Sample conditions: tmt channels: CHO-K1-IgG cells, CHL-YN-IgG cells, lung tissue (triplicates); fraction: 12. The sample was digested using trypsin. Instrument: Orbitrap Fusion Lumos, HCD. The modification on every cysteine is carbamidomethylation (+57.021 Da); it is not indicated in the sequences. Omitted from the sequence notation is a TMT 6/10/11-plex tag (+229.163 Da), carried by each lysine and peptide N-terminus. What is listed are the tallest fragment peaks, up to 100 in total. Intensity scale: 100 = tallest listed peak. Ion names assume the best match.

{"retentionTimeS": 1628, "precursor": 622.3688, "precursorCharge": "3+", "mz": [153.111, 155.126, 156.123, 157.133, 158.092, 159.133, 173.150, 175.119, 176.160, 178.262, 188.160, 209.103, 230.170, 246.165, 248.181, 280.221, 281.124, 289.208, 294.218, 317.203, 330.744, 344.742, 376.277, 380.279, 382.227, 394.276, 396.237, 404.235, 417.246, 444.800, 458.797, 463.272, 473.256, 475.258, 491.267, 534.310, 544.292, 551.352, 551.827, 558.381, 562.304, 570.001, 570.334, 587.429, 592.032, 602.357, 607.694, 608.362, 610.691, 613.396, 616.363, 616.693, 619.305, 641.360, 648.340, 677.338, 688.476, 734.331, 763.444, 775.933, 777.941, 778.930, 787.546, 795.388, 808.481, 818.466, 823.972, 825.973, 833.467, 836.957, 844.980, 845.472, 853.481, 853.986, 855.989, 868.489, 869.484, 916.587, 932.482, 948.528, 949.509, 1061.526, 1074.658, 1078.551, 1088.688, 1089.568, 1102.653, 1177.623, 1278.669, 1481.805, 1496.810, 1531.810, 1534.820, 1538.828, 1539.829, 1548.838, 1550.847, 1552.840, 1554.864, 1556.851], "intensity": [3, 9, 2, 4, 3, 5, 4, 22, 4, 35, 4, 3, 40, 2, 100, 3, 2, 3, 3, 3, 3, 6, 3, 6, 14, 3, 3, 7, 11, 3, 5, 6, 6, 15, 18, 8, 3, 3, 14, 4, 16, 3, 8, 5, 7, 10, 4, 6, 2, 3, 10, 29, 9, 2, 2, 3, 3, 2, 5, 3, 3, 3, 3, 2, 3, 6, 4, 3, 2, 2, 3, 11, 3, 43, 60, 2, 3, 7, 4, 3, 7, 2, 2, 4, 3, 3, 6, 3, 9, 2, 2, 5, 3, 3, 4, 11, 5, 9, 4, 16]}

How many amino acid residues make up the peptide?
Residues: 10.

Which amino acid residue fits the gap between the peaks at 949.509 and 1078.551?
Observed 129.042, residue mass 129.043, matched to glutamate (E).

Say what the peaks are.
175.119 is y_1 +R | 763.444 is y_4 +ACK | 382.227 is y_4^2 | 949.509 is y_6 +GE | 475.258 is y_6^2 | 1078.551 is y_7 +E | 1177.623 is y_8 +V | 1278.669 is y_9 +T | 587.429 is b_1 +K | 294.218 is b_1^2 | 688.476 is b_2 +T | 344.742 is b_2^2 | 787.546 is b_3 +V | 394.276 is b_3^2 | 916.587 is b_4 +E | 458.797 is b_4^2 | 1102.653 is b_6 +GE | 551.827 is b_6^2 | 158.092 is y_1-NH3 | 932.482 is y_6-NH3 | 1061.526 is y_7-NH3 | 1074.658 is a_6 | 616.363 is parent-H2O^3 | 616.693 is parent-NH3^3 | 230.170 is intact tag

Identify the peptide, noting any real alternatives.
KTVEGEACKR, 0.99

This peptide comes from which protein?
peptidylprolyl isomerase (H671_1g3255, A0A061II56), residues 457 to 466 (shared; other genes: 1).